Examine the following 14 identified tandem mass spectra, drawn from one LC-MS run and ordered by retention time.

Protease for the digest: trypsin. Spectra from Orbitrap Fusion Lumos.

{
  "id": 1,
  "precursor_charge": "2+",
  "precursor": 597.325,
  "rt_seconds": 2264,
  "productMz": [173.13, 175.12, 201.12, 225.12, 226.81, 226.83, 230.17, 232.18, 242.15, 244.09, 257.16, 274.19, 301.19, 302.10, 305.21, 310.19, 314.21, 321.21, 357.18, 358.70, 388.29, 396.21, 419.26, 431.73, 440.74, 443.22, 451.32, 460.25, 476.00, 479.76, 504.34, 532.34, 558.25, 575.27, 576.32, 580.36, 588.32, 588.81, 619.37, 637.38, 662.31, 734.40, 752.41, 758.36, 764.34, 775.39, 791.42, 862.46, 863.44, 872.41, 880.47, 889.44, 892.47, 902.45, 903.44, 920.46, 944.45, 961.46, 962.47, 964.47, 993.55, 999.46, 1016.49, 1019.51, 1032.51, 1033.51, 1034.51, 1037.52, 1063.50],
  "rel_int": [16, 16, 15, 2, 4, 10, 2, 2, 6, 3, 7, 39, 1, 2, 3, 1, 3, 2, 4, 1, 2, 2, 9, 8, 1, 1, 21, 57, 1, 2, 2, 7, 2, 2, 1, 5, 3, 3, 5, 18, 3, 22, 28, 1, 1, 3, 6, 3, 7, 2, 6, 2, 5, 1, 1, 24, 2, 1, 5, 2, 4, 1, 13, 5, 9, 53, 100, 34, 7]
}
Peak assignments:
460.25	y4
274.19	y2
920.46	b6
734.40	b4
175.12	y1
419.26	b1
257.16	y2-NH3
532.34	b2
791.42	b5
619.37	b3
892.47	a6
775.39	y7
305.21	tag ion
662.31	y6
588.81	prec-NH3^2
588.32	prec-H2O^2
504.34	a2
302.10	int. DGE
575.27	y5
558.25	y5-NH3
902.45	b6-H2O
903.44	b6-NH3
443.22	y4-NH3
758.36	y7-NH3
ID: [TMTpro]-NLSDGEVR
ID confidence: 0.99
Alternative assignments: -
Calculated mass: 1192.6373 Da

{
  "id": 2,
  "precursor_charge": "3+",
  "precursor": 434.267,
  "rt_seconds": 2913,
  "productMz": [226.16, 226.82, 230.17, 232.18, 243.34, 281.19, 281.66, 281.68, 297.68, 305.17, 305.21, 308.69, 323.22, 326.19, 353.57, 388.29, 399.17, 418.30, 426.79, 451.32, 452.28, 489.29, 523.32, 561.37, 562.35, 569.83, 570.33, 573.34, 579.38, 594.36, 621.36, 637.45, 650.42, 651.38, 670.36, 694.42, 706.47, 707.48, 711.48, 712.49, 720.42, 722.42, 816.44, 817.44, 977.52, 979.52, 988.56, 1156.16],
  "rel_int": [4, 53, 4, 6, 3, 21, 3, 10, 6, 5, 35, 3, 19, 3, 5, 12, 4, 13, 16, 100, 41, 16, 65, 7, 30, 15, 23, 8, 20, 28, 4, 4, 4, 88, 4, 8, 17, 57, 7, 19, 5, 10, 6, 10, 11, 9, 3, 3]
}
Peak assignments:
451.32	y1
651.38	b4
523.32	b2
452.28	b1
305.21	tag ion
562.35	y2-NH3
594.36	b3
579.38	y2
281.68	y2-NH3^2
722.42	b5
694.42	a5
561.37	y2-H2O
226.16	y1^2
650.42	y3
ID: [TMTpro]-FAAGAQK[TMTpro]
ID confidence: 0.99
Alternative assignments: -
Calculated mass: 1299.7796 Da

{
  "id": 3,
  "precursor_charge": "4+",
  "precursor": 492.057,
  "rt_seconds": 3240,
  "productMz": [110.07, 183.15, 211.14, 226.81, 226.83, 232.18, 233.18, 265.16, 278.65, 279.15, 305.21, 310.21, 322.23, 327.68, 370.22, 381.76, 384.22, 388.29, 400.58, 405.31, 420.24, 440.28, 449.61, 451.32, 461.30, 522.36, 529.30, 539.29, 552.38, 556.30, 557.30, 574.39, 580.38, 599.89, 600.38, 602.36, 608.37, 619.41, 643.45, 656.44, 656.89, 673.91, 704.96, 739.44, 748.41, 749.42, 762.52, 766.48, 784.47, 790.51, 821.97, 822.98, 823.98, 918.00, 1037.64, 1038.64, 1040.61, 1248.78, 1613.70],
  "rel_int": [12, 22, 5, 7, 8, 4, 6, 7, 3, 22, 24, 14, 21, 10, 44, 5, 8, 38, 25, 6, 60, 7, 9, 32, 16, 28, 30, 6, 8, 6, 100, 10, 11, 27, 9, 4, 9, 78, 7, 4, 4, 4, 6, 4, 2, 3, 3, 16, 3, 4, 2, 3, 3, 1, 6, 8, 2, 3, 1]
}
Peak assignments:
557.30	b2
619.41	y3
420.24	b1
451.32	y1
529.30	a2
522.36	y2
599.89	y5^2
400.58	b5^3
305.21	tag ion
183.15	int. PI-CO
279.15	b2^2
766.48	y4
310.21	y3^2
110.07	imm. H
580.38	int. K[TMTpro]F
327.68	b3^2
600.38	b5^2
449.61	b6^3
384.22	b4^2
552.38	int. K[TMTpro]F-CO
643.45	int. PIK[TMTpro]
704.96	y7^2
539.29	b2-H2O
211.14	int. PI
656.44	y6^2
673.91	b6^2
790.51	int. PIK[TMTpro]F
ID: [TMTpro]-DHPIK[TMTpro]FPAK[TMTpro]
ID confidence: 0.95
Alternative assignments: -
Calculated mass: 1964.2029 Da

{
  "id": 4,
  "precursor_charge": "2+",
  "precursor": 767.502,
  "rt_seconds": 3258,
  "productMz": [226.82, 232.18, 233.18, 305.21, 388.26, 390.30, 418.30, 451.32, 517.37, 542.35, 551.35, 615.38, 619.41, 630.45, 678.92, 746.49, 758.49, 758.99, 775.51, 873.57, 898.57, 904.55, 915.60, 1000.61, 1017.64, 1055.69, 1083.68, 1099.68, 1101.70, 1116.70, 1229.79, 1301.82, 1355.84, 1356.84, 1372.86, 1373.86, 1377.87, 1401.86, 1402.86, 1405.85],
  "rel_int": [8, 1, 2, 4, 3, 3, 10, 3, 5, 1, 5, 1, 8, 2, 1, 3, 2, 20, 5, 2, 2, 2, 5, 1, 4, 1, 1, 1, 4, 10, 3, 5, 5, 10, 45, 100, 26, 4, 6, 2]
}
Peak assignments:
758.99	prec-NH3^2
1116.70	y7
418.30	b1
619.41	y3
775.51	y4
915.60	b5
517.37	b2
305.21	tag ion
1017.64	y6
388.26	y4^2
390.30	a1
451.32	y1
630.45	b3
758.49	prec-H2O^2
898.57	b5-NH3
904.55	y5
542.35	b7^2
1000.61	y6-NH3
1055.69	a7
1083.68	b7
1099.68	y7-NH3
ID: [TMTpro]-IVIERPAK[TMTpro]
ID confidence: 0.99
Alternative assignments: -
Calculated mass: 1532.9899 Da

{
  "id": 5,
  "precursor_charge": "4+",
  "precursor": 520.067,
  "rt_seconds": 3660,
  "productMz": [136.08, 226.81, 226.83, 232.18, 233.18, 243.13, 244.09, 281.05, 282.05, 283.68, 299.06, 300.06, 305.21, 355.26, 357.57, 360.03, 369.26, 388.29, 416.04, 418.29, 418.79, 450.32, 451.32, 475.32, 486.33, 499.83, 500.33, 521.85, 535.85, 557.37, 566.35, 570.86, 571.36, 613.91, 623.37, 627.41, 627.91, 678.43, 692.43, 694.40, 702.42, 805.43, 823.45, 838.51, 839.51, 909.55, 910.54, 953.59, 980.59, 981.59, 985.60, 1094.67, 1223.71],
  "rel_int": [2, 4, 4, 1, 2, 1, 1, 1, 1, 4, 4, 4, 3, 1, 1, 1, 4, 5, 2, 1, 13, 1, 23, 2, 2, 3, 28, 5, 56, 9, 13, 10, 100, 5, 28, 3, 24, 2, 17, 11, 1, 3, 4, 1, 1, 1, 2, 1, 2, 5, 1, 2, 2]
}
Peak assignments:
571.36	b5^2
535.85	b4^2
623.37	y3
500.33	b3^2
627.91	b6^2
451.32	y1
692.43	b7^2
418.79	b2^2
566.35	y2
694.40	y4
823.45	y5
369.26	b1^2
283.68	y2^2
305.21	tag ion
805.43	y5-H2O
136.08	imm. Y
244.09	int. AGD
243.13	int. IE
ID: [TMTpro]-K[TMTpro]VYAAIEAGDK[TMTpro]
ID confidence: 0.99
Alternative assignments: -
Calculated mass: 2076.2401 Da

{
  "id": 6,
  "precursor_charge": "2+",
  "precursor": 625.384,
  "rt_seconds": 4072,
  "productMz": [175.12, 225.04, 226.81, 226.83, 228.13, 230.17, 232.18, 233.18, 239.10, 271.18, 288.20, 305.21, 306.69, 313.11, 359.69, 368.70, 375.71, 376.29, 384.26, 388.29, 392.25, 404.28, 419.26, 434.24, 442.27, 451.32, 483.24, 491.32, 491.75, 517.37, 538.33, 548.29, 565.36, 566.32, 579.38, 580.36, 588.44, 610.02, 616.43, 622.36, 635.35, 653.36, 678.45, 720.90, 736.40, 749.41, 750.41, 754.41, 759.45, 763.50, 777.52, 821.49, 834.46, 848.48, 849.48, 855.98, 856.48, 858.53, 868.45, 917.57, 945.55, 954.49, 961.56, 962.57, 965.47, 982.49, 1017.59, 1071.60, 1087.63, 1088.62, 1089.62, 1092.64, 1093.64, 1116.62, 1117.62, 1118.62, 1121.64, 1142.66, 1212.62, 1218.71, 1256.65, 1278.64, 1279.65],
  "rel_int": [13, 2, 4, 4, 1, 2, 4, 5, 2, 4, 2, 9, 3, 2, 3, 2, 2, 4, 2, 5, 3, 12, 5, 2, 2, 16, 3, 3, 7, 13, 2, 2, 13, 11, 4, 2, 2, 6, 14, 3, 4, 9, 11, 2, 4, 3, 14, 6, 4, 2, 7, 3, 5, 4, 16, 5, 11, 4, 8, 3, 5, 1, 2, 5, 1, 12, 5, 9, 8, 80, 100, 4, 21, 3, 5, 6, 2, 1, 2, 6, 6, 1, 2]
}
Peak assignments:
849.48	b6
750.41	b5
175.12	y1
305.21	tag ion
962.57	b7
858.53	y8
759.45	y7
271.18	y2-NH3
622.36	b3
392.25	b1
821.49	a6
491.32	b2
288.20	y2
384.26	y3-NH3
ID: [TMTpro]-SVMAGVIIR
ID confidence: 0.90
Alternative assignments: -
Calculated mass: 1248.7549 Da

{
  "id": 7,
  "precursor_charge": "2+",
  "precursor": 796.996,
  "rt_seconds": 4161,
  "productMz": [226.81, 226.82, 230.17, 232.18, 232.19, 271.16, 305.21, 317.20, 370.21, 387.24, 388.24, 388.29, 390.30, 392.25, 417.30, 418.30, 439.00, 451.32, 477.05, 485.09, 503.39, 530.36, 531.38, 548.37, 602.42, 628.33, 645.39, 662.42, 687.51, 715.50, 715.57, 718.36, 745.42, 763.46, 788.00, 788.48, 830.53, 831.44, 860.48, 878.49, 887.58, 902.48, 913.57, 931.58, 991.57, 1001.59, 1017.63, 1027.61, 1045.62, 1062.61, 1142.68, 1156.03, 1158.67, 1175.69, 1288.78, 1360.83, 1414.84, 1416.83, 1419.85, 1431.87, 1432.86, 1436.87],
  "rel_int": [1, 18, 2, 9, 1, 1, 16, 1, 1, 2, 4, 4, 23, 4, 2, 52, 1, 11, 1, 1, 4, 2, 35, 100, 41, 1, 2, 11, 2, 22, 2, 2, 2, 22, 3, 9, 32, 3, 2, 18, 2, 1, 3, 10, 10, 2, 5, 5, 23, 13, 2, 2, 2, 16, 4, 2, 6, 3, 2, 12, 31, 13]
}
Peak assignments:
548.37	y2
418.30	b1
602.42	b3
531.38	b2
830.53	b5
390.30	a1
1045.62	b7
715.50	b4
763.46	y4
878.49	y5
305.21	tag ion
1175.69	y8
1062.61	y7
451.32	y1
662.42	y3
991.57	y6
931.58	b6
788.48	prec-NH3^2
1027.61	b7-H2O
503.39	a2
913.57	b6-H2O
788.00	prec-H2O^2
687.51	a4
645.39	y3-NH3
1158.67	y8-NH3
530.36	y2-H2O
860.48	y5-H2O
ID: [TMTpro]-IIAIDTNPK[TMTpro]
ID confidence: 0.99
Alternative assignments: -
Calculated mass: 1591.9794 Da

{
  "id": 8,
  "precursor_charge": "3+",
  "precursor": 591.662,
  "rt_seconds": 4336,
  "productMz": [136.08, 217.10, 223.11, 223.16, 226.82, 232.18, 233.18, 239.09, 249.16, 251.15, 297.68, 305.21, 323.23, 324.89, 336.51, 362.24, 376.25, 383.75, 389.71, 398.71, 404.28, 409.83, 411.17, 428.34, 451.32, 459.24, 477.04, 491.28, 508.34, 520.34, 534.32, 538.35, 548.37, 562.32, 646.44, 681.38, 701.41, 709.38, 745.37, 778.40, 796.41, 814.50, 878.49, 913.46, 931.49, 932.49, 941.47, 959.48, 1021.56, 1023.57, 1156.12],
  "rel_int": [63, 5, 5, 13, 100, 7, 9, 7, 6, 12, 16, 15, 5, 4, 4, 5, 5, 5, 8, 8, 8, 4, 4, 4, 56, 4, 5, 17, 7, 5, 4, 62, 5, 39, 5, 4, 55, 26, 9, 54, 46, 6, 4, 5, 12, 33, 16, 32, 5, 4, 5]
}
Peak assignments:
136.08	imm. Y
538.35	y2
451.32	y1
701.41	y3
778.40	b5-H2O
796.41	b5
562.32	b3
959.48	b6
709.38	b4
491.28	b2
941.47	b6-H2O
305.21	tag ion
931.49	a6
814.50	y4
520.34	y2-H2O
362.24	b1
681.38	a4
534.32	a3
ID: [TMTpro]-GEAFSYIYSK[TMTpro]
ID confidence: 0.99
Alternative assignments: -
Calculated mass: 1771.9642 Da

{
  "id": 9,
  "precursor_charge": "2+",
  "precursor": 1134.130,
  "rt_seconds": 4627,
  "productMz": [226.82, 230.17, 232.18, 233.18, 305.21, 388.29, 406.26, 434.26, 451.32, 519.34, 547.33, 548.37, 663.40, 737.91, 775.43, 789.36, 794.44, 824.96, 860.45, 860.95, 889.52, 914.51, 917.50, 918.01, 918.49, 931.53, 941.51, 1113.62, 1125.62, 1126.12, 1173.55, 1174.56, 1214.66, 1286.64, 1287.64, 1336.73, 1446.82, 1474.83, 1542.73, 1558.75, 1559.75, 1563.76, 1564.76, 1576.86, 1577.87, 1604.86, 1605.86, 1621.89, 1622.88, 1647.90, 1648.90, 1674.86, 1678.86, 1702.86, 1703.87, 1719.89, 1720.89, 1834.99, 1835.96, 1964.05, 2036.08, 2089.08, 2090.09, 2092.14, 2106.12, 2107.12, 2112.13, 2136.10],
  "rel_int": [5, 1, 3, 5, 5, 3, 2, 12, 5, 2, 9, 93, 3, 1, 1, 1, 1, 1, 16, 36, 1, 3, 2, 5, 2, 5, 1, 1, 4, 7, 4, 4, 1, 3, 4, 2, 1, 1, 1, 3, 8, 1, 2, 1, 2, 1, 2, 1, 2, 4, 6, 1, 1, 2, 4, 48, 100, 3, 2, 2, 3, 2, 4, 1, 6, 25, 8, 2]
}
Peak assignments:
548.37	y2
1719.89	b12
860.45	b12^2
434.26	b1
547.33	b2
1126.12	prec-NH3^2 isotope
931.53	b5
451.32	y1
305.21	tag ion
1125.62	prec-NH3^2
1703.87	b12-NH3 isotope
663.40	y3
914.51	b5-NH3
1702.86	b12-NH3
1577.87	a11 isotope
917.50	y13^2
1605.86	y11-H2O
1336.73	y9
406.26	a1
519.34	a2
1576.86	a11
1604.86	b11
794.44	y4
737.91	y10-H2O^2
775.43	b4
941.51	y5
ID: [TMTpro]-EIPMRPGQLFMDPK[TMTpro]
ID confidence: 0.99
Alternative assignments: -
Calculated mass: 2266.2463 Da

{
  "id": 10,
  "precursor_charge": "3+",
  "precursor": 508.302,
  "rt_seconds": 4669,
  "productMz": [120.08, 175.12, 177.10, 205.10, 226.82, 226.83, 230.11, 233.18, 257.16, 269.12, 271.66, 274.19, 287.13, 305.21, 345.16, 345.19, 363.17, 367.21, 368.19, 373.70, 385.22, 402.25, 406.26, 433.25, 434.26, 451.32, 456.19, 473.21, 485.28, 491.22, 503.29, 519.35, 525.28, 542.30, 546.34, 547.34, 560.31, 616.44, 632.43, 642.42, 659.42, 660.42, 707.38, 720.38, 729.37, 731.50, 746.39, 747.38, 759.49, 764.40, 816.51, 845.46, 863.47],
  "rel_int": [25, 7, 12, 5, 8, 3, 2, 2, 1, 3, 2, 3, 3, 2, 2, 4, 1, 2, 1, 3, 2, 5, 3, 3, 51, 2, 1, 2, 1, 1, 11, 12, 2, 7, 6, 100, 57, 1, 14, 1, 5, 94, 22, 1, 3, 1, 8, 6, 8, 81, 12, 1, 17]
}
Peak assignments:
547.34	b2
660.42	b3
764.40	y7
560.31	y5
434.26	b1
120.08	imm. F
707.38	y6
863.47	y8
632.43	a3
177.10	int. GF-CO
816.51	b5
519.35	a2
503.29	y4
746.39	y7-H2O
759.49	b4
542.30	y5-H2O
175.12	y1
747.38	y7-NH3
402.25	y3
205.10	int. GF
345.19	y6-H2O^2
274.19	y2
406.26	a1
287.13	int. GTQ
269.12	int. GTQ-H2O
373.70	y7-H2O^2
385.22	y3-NH3
271.66	y5-H2O^2
305.21	tag ion
230.11	int. TQ
731.50	a4
257.16	y2-NH3
845.46	y8-H2O
485.28	y4-H2O
642.42	b3-H2O
363.17	int. GFGT
ID: [TMTpro]-ELLVGFGTQVR
ID confidence: 0.99
Alternative assignments: -
Calculated mass: 1521.8840 Da

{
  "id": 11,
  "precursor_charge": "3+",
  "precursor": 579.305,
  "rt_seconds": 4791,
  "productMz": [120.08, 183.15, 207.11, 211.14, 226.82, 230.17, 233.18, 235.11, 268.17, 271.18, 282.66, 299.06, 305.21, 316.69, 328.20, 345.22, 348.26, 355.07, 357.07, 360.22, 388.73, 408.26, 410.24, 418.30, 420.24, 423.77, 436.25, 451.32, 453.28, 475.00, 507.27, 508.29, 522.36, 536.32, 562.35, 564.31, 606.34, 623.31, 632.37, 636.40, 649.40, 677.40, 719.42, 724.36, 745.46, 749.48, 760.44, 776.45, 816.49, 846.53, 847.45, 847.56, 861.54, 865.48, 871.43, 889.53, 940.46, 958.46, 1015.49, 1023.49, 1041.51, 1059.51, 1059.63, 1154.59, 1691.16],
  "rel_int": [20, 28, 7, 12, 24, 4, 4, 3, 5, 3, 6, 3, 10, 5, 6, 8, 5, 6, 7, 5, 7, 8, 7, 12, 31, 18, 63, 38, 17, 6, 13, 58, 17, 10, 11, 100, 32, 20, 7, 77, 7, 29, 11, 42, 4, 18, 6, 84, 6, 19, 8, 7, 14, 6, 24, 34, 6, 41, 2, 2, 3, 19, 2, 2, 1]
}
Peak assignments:
564.31	b2
436.25	b1
508.29	y4
724.36	y6
958.46	y8
677.40	b3
871.43	y7
623.31	y5
120.08	imm. F
1059.51	y9
305.21	tag ion
536.32	a2
345.22	y3
408.26	a1
207.11	int. SF-CO
649.40	a3
328.20	y3-NH3
760.44	b4-H2O
865.48	b5
940.46	y8-H2O
235.11	int. SF
1041.51	y9-H2O
271.18	y2-NH3
1154.59	y10-H2O
ID: [TMTpro]-MQLTSFTDYGLR
ID confidence: 0.99
Alternative assignments: -
Calculated mass: 1734.8935 Da

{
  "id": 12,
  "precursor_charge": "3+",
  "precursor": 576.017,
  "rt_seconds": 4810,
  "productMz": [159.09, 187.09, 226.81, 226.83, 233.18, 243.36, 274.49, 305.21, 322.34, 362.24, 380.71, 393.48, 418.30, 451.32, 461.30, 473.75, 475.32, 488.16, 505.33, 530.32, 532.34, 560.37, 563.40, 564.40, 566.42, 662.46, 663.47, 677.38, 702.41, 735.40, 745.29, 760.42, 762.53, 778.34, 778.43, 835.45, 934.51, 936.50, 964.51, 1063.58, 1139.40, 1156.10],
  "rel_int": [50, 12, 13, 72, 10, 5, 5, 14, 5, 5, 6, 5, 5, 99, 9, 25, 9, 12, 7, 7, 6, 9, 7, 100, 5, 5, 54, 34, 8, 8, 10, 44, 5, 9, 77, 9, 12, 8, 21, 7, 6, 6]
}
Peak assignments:
564.40	y2
451.32	y1
778.43	b5
663.47	y3
159.09	imm. W
760.42	b5-H2O
677.38	b4
964.51	b6
305.21	tag ion
461.30	b2
936.50	a6
530.32	b3-H2O
1063.58	b7
762.53	y4
362.24	b1
ID: [TMTpro]-GVSETWVVLK[TMTpro]
ID confidence: 0.99
Alternative assignments: -
Calculated mass: 1725.0322 Da

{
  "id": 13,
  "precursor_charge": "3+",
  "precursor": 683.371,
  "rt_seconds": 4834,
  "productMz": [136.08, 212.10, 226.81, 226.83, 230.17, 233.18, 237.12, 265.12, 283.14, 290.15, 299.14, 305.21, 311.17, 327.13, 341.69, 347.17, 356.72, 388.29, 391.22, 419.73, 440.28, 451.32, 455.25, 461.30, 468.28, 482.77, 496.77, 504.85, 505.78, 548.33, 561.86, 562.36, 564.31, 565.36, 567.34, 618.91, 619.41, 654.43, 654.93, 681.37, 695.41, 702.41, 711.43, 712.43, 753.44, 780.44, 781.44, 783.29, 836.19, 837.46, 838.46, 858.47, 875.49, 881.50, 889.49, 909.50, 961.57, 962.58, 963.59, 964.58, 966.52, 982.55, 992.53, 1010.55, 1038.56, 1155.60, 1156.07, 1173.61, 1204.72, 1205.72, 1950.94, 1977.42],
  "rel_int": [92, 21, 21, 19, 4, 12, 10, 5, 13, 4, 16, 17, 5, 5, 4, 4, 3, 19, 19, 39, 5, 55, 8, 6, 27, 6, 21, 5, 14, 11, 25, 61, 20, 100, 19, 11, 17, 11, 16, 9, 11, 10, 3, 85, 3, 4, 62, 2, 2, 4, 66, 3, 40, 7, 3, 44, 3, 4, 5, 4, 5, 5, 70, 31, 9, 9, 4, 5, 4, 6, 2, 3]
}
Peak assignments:
565.36	y2
136.08	imm. Y
712.43	y3
992.53	b7-H2O
838.46	b5
781.44	b4
451.32	y1
909.50	b6
875.49	y4
1010.55	b7
468.28	b1
567.34	b2
305.21	tag ion
299.14	int. YY-CO
695.41	y3-NH3
548.33	y2-NH3
237.12	int. TY-CO
1155.60	b8-H2O
1038.56	y5
881.50	a6
1173.61	b8
982.55	a7
265.12	int. TY
440.28	a1
327.13	int. YY
356.72	y3^2
858.47	y4-NH3
753.44	a4
ID: [TMTpro]-YVDVGATYYFNK[TMTpro]
ID confidence: 0.99
Alternative assignments: -
Calculated mass: 2047.0912 Da

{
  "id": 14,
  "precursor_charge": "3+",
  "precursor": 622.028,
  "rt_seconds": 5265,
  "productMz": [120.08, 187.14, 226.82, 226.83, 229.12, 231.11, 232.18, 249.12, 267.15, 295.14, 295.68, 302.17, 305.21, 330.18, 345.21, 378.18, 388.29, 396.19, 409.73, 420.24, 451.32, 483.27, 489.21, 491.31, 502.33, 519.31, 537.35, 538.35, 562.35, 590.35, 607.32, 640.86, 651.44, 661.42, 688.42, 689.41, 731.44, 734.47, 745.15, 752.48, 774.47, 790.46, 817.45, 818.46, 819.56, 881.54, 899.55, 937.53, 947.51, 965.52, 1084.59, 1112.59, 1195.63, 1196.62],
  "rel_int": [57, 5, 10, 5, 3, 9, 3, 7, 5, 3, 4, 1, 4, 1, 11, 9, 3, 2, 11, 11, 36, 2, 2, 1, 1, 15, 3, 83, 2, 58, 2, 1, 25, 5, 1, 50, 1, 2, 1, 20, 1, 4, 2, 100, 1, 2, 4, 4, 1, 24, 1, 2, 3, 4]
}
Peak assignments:
818.46	b5
538.35	y2
590.35	b3
120.08	imm. F
689.41	b4
451.32	y1
651.44	y3
965.52	b6
752.48	y4
519.31	b2
420.24	b1
378.18	int. FFT-H2O
231.11	int. FT-H2O
249.12	int. FT
267.15	int. FF-CO
661.42	a4
899.55	y5
305.21	tag ion
1196.62	b8-H2O isotope
937.53	a6
790.46	a5
1195.63	b8-H2O
229.12	int. VE
295.14	int. FF
1112.59	b7
396.19	int. FFT
734.47	y4-H2O
881.54	y5-H2O
562.35	a3
302.17	int. TLS
947.51	b6-H2O
491.31	a2
ID: [TMTpro]-DVAVEFFTLSK[TMTpro]
ID confidence: 0.99
Alternative assignments: -
Calculated mass: 1863.0639 Da